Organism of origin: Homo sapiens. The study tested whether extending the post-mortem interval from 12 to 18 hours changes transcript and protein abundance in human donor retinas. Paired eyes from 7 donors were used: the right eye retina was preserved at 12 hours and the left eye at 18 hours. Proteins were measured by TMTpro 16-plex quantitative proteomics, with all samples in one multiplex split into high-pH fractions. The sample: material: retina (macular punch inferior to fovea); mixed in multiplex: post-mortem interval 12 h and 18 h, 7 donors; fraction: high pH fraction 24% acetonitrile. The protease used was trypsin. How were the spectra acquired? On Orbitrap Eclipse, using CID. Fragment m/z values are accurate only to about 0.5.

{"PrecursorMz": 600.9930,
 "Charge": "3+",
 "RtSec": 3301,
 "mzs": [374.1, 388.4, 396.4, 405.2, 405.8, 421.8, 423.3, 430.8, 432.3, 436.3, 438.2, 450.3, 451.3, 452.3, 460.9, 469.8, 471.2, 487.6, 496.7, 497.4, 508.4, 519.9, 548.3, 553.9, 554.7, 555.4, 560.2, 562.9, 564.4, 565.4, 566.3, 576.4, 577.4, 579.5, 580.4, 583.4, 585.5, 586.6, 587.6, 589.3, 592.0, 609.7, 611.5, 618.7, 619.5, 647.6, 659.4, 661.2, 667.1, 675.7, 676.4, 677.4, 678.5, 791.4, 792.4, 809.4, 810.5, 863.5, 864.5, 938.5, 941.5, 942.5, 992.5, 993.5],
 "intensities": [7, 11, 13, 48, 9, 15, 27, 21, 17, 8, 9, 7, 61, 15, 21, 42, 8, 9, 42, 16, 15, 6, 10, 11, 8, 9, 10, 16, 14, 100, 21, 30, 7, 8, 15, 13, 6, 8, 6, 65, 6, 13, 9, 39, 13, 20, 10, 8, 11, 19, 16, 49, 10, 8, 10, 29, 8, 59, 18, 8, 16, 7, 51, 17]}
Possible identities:
  (tmtpro)-SLATWEN(deam)ENK(tmtpro) (moderate, 65%)
  (tmtpro)-SLATWENEN(deam)K(tmtpro) (very weak, 30%)
These differ only in where the modification sits.
Source protein: Cellular retinoic acid-binding protein 1 (CRABP1, P29762)
Location: 84-93
Protein's organism: Homo sapiens
Observed mass: 1799.957 Da
Assigned peaks (top candidate):
* 451.3 = y1 +K(tmtpro)
* 565.4 = y2 +N
* 809.4 = y4 +N(deam)E
* 405.2 = y4++
* 938.5 = y5 +E
* 469.8 = y5++
* 562.9 = y6++ +W
* 576.4 = b3 +(tmtpro)-SLA
* 677.4 = b4 +T
* 863.5 = b5 +W
* 432.3 = b5++
* 992.5 = b6 +E
* 496.7 = b6++
* 618.7 = b8++ +N(deam)E
* 791.4 = y4-H2O
* 792.4 = y4-NH3
* 659.4 = b4-H2O
* 548.3 = a3 or y2-NH3
* 452.3 = y1 13C
* 566.3 = y2 13C
* 577.4 = b3 13C
* 678.5 = b4 13C
* 810.5 = y4 13C
* 864.5 = b5 13C
* 993.5 = b6 13C